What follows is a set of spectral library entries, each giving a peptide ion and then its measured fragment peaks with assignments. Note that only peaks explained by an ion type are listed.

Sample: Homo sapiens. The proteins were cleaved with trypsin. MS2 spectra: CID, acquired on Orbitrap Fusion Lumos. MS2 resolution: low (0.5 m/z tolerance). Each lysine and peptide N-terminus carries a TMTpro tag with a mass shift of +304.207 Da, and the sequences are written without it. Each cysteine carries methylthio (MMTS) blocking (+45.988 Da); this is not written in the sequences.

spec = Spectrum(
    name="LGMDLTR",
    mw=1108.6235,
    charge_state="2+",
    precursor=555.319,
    MZ=[546.3,389.3,721.4,418.3,834.4,692.3,935.5,475.4,175.1],
    intensity=[100,70,63,22,11,10,9,9,7],
    label=["prec-H2O²⁺","y3","b4","b1","b5","y6","b6","b2","y1"]
)
Confidence: good, 90%

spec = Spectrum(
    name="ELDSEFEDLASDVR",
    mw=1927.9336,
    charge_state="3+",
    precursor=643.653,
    MZ=[727.6,476.2,547.3,878.4,691.8,771.1,389.3,513.5,548.3,477.2,274.2,775.3,879.4,526.4,877.8,1269.5,577.7,1270.5,660.3,776.3,390.2,904.4,1025.5,434.2,661.4,458.3,749.4],
    intensity=[100,49,42,35,27,24,19,16,13,13,11,11,10,9,8,8,8,7,6,6,5,5,4,4,3,3,3],
    label=["b10²⁺","y4","y5","b5","y12²⁺ or b9²⁺","b11²⁺","y3","b6²⁺","y5 isotope","y4 isotope","y2","y7","b5 isotope","y9²⁺","b13²⁺","b8","b7²⁺","b8 isotope","y6","y7 isotope","y3 isotope","y8","b6","b1","y6 isotope","y4-H2O","b4"]
)
Confidence: firm, 99%

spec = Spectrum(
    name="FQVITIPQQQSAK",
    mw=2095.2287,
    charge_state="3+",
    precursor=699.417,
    MZ=[546.0,1006.6,495.0,451.3,1007.6,1090.6,1091.5,788.2,522.3,609.4,537.1,744.6,988.6,737.4,792.5,893.5,602.5,989.5,610.4,894.5,865.4,793.5],
    intensity=[100,60,43,37,37,32,19,15,15,14,13,11,7,6,6,5,5,4,4,3,3,3],
    label=["y7²⁺","b6","b6-H2O²⁺","y1","b6 isotope","y7","y7 isotope","b11²⁺","y2","y3","y7-H2O²⁺ or y7-NH3²⁺","b10²⁺","b6-H2O","y4","b4","b5","y8²⁺","b6-H2O isotope","y3 isotope","b5 isotope","y5","b4 isotope"]
)
Confidence: firm, 99%

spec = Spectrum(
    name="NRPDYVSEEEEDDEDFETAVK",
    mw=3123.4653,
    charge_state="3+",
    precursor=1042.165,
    MZ=[1064.2,1202.3,884.6,942.2,998.6,1337.9,451.3,1252.8,1288.3,722.5,1243.7,1006.6,1137.8,550.4,999.6,851.5,787.4,621.4,997.7,1242.6,1357.6,394.3,762.5,1113.6],
    intensity=[100,90,77,73,57,52,49,49,48,45,40,39,39,33,25,24,23,22,19,17,14,14,14,13],
    label=["b15²⁺","b17²⁺","b12²⁺","b13²⁺","y6","b20²⁺","y1","b18²⁺","b19²⁺","y4","b18-H2O²⁺","b14²⁺","b16²⁺","y2","y6 isotope","y5","b4","y3","b14-H2O²⁺","y8","y9","b4²⁺","b10²⁺","y7"]
)
Confidence: firm, 99%

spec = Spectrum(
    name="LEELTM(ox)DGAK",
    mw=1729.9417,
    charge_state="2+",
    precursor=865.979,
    MZ=[857.2,579.4,472.2,1152.5,1280.8,1055.6,1313.8,789.4,1184.5,1153.5,694.4,677.4,580.3],
    intensity=[100,67,52,47,21,17,17,16,14,12,12,8,7],
    label=["prec-H2O²⁺","y3","y6²⁺","b7","b9","y7","y9","b4","y8","b7 isotope","y4","y4-NH3","y3 isotope"]
)
Confidence: firm, 99%

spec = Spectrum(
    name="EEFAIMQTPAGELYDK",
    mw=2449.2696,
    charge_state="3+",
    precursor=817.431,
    MZ=[451.3,599.0,861.6,729.4,566.3,894.5,1254.6,627.6,730.3,1153.6,1196.6,943.2,1197.7,649.7,567.2,1025.5,895.5,842.4,778.7,1154.5,804.8,452.4,1028.6],
    intensity=[100,94,91,88,87,69,60,58,53,51,50,45,45,41,38,37,36,31,30,27,23,21,18],
    label=["y1","y8²⁺","b13²⁺","y3","y2","b5","b8","b8²⁺","y3 isotope","b7","y8","b14²⁺","y8 isotope","y9²⁺","y2 isotope","b6","b5 isotope","y4","y11²⁺","b7 isotope","b12²⁺","y1 isotope","y6"]
)
Confidence: firm, 99%